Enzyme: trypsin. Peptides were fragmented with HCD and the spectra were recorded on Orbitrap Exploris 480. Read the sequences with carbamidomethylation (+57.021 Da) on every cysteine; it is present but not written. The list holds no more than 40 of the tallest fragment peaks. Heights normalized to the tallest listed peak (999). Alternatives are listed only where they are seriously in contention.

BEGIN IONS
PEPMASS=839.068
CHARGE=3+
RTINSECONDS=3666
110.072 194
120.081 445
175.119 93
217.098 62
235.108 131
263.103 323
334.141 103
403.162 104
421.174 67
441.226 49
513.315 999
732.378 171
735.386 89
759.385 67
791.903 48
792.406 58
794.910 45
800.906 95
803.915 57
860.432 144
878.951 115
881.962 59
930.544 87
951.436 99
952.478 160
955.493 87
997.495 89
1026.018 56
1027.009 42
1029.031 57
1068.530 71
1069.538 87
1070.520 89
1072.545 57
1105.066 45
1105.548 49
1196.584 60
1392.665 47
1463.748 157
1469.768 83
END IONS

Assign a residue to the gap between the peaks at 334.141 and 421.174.
A difference of 87.033 is observed; it matches serine (S), residue mass 87.032.

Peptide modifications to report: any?
Yes - malonylation on K11.

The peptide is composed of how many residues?
Number of residues: 21.

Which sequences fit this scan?
#1 FDASFFGVHPK(+86.00)QAHTMDPQLR, probability 99%

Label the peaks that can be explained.
110.072,H immonium
120.081,F immonium
175.119,y1
235.108,a2
263.103,b2
334.141,b3
403.162,b4-H2O
421.174,b4
441.226,internal FGVH
513.315,y4
759.385,y6
860.432,y7
997.495,y8
1068.530,y9
1069.538,y9 13C
1196.584,y10
1392.665,y11-H2O

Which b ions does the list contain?
b2, b3 and b4.

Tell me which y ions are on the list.
y1, y4, y6, y7, y8, y9 and y10.